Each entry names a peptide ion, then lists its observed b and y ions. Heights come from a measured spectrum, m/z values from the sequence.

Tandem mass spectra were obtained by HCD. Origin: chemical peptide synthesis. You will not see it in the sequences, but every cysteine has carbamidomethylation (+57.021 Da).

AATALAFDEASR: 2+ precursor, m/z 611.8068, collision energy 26
```
picco 143.08: 7 b2
picco 175.12: 2 y1
picco 244.13: 16 b3
picco 262.15: 4 y2
picco 315.17: 21 b4
picco 333.19: 5 y3
picco 362.67: 1 y6²⁺
picco 398.19: 1 y7²⁺
picco 428.25: 17 b5
picco 454.73: 5 y8²⁺
picco 462.23: 9 y4
picco 490.25: 1 y9²⁺
picco 499.29: 8 b6
picco 540.77: 4 y10²⁺
picco 576.29: 1 y11²⁺
picco 577.26: 20 y5
picco 646.36: 1 b7
picco 724.33: 61 y6
picco 761.38: 1 b8
picco 795.36: 100 y7
picco 890.43: 1 b9
picco 908.45: 48 y8
picco 961.46: 1 b10
picco 979.48: 17 y9
picco 1080.53: 7 y10
picco 1151.57: 1 y11
```

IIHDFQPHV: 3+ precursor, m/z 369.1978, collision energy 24
```
picco 118.09: 3 y1
picco 176.60: 3 y3²⁺
picco 182.62: 1 b3²⁺
picco 227.18: 1 b2
picco 240.13: 5 b4²⁺
picco 240.63: 2 y4²⁺
picco 255.15: 16 y2
picco 313.67: 2 b5²⁺
picco 314.17: 2 y5²⁺
picco 352.20: 62 y3
picco 364.23: 5 b3
picco 371.68: 1 y6²⁺
picco 377.70: 4 b6²⁺
picco 426.22: 1 b7²⁺
picco 440.21: 60 y7²⁺
picco 479.26: 15 b4
picco 480.26: 6 y4
picco 494.75: 2 b8²⁺
picco 496.75: 100 y8²⁺
picco 626.33: 9 b5
picco 627.32: 8 y5
picco 742.35: 21 y6
picco 754.39: 2 b6
picco 851.44: 1 b7
picco 879.41: 1 y7
```

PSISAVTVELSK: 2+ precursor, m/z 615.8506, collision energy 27
```
picco 147.11: 13 y1
picco 185.09: 60 b2
picco 234.14: 14 y2
picco 298.18: 30 b3
picco 347.23: 11 y3
picco 385.21: 22 b4
picco 456.25: 19 b5
picco 476.27: 14 y4
picco 555.31: 14 b6
picco 575.34: 11 y5
picco 656.36: 4 b7
picco 676.39: 41 y6
picco 775.46: 47 y7
picco 846.49: 37 y8
picco 884.47: 5 b9
picco 933.53: 100 y9
picco 1046.61: 44 y10
picco 1133.64: 40 y11
```

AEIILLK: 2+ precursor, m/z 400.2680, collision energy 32
```
picco 147.11: 60 y1
picco 201.09: 100 b2
picco 243.69: 2 y4²⁺
picco 260.20: 96 y2
picco 300.23: 1 y5²⁺
picco 314.17: 16 b3
picco 373.28: 79 y3
picco 427.26: 5 b4
picco 486.36: 55 y4
picco 540.34: 1 b5
picco 599.45: 74 y5
picco 728.49: 18 y6
```

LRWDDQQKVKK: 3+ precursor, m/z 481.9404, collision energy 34
```
picco 147.11: 27 y1
picco 251.69: 1 y4²⁺
picco 270.19: 15 b2
picco 275.21: 18 y2
picco 286.15: 4 b4²⁺
picco 343.67: 9 b5²⁺
picco 374.28: 16 y3
picco 379.75: 3 y6²⁺
picco 407.70: 6 b6²⁺
picco 437.26: 6 y7²⁺
picco 456.27: 5 b3
picco 471.73: 1 b7²⁺
picco 502.37: 16 y4
picco 535.77: 2 b8²⁺
picco 571.30: 45 b4
picco 585.31: 24 b9²⁺
picco 587.81: 1 y9²⁺
picco 630.43: 7 y5
picco 649.35: 7 b10²⁺
picco 665.86: 2 y10²⁺
picco 686.33: 100 b5
picco 814.38: 30 b6
picco 942.44: 23 b7
picco 1070.54: 9 b8
picco 1169.61: 3 b9
```

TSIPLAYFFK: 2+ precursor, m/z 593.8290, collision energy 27
```
picco 147.11: 2 y1
picco 189.09: 7 b2
picco 302.17: 2 b3
picco 441.25: 2 y3
picco 443.25: 34 y7²⁺
picco 499.79: 3 y8²⁺
picco 604.31: 2 y4
picco 675.35: 4 y5
picco 788.43: 4 y6
picco 885.49: 100 y7
picco 998.57: 2 y8
```

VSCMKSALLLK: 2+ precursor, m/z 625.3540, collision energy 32
```
picco 147.11: 100 y1
picco 187.11: 8 b2
picco 260.20: 58 y2
picco 347.14: 17 b3
picco 373.28: 9 y3
picco 532.30: 56 y9²⁺
picco 575.82: 85 y10²⁺
picco 644.43: 35 y6
picco 772.53: 33 y7
picco 877.43: 33 b8
picco 903.57: 19 y8
picco 990.51: 39 b9
picco 1063.60: 12 y9
picco 1103.60: 17 b10
```

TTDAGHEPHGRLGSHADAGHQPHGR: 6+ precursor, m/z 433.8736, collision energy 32
```
picco 175.12: 5 y1
picco 203.10: 9 b2
picco 232.14: 13 y2
picco 233.63: 22 y4²⁺
picco 349.17: 4 y10³⁺
picco 366.19: 8 y6²⁺
picco 369.20: 15 y3
picco 394.70: 7 y7²⁺
picco 423.87: 3 y12³⁺
picco 430.22: 17 y8²⁺
picco 466.25: 100 y4
picco 487.73: 14 y9²⁺
picco 523.25: 10 y10²⁺
picco 551.61: 4 y16³⁺
picco 594.31: 13 y5
picco 597.29: 8 y17³⁺
picco 629.65: 16 y18³⁺
```

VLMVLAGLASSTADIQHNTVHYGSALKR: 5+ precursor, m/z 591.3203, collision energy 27
```
picco 175.12: 6 y1
picco 213.16: 35 b2
picco 244.17: 2 y4²⁺
picco 311.18: 1 y8³⁺
picco 344.20: 20 y9³⁺
picco 344.20: 20 b3
picco 397.73: 2 y7²⁺
picco 443.27: 7 b4
picco 461.58: 1 y12³⁺
picco 466.26: 9 y8²⁺
picco 504.27: 1 y13³⁺
picco 541.96: 2 y14³⁺
picco 580.30: 9 y15³⁺
picco 603.98: 20 y16³⁺
picco 623.34: 5 y11²⁺
picco 627.39: 3 b6
picco 631.39: 8 y6
picco 637.67: 33 y17³⁺
picco 666.68: 50 y18³⁺
picco 684.41: 33 b7
picco 691.87: 8 y12²⁺
picco 695.69: 100 y19³⁺
picco 719.37: 75 y20³⁺
picco 755.90: 8 y13²⁺
picco 757.06: 3 y21³⁺
picco 776.07: 20 y22³⁺
picco 793.74: 5 b23³⁺
picco 794.45: 12 y7
picco 797.50: 12 b8
picco 799.75: 14 y23³⁺
picco 812.44: 6 y14²⁺
picco 837.44: 11 y24³⁺
picco 868.53: 2 b9
picco 869.95: 7 y15²⁺
picco 870.46: 6 y25³⁺
picco 905.47: 5 y16²⁺
picco 931.51: 4 y8
picco 956.00: 4 y17²⁺
picco 999.51: 3 y18²⁺
picco 1043.03: 4 y19²⁺
picco 1078.55: 3 y20²⁺
```

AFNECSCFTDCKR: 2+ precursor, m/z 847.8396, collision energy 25
```
picco 175.12: 17 y1
picco 219.11: 15 b2
picco 303.21: 5 y2
picco 333.16: 17 b3
picco 462.20: 17 b4
picco 463.24: 37 y3
picco 537.23: 2 y8²⁺
picco 578.27: 18 y4
picco 617.24: 18 y9²⁺
picco 622.23: 14 b5
picco 679.32: 21 y5
picco 681.77: 27 y10²⁺
picco 738.79: 100 y11²⁺
picco 812.32: 24 y12²⁺
picco 826.39: 24 y6
picco 986.42: 26 y7
picco 1016.36: 2 b8
picco 1073.45: 52 y8
picco 1232.43: 10 b10
picco 1233.48: 45 y9
picco 1362.52: 17 y10
picco 1476.57: 8 y11
picco 1520.56: 2 b12
```

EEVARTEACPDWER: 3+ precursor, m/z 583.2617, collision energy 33
```
picco 175.12: 18 y1
picco 259.09: 10 b2
picco 304.16: 3 y2
picco 351.66: 24 y5²⁺
picco 358.16: 1 b3
picco 431.68: 5 y6²⁺
picco 490.24: 40 y3
picco 605.27: 16 y4
picco 660.29: 5 y10²⁺
picco 695.81: 23 y11²⁺
picco 702.32: 100 y5
picco 745.35: 40 y12²⁺
picco 809.87: 7 y13²⁺
picco 815.39: 5 b7
picco 862.35: 7 y6
picco 886.43: 9 b8
picco 933.39: 4 y7
picco 1046.46: 3 b9
picco 1163.48: 1 y9
```

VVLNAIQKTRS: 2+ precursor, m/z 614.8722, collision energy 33
```
picco 199.14: 77 b2
picco 262.15: 6 y2
picco 310.18: 3 y5²⁺
picco 312.23: 9 b3
picco 363.20: 14 y3
picco 402.24: 9 y7²⁺
picco 426.27: 4 b4
picco 459.26: 24 y8²⁺
picco 497.31: 12 b5
picco 515.80: 100 y9²⁺
picco 562.35: 8 b10²⁺
picco 565.34: 27 y10²⁺
picco 610.39: 4 b6
picco 619.35: 46 y5
picco 732.44: 36 y6
picco 803.47: 37 y7
picco 917.52: 70 y8
picco 1030.60: 83 y9
```

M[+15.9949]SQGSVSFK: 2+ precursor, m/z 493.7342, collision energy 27
```
picco 147.11: 31 y1
picco 235.07: 35 b2
picco 294.18: 26 y2
picco 363.13: 23 b3
picco 376.70: 7 y7²⁺
picco 381.21: 70 y3
picco 420.15: 4 b4
picco 420.22: 1 y8²⁺
picco 480.28: 17 y4
picco 507.19: 1 b5
picco 567.31: 23 y5
picco 624.34: 100 y6
picco 693.29: 3 b7
picco 752.39: 54 y7
picco 839.43: 46 y8
```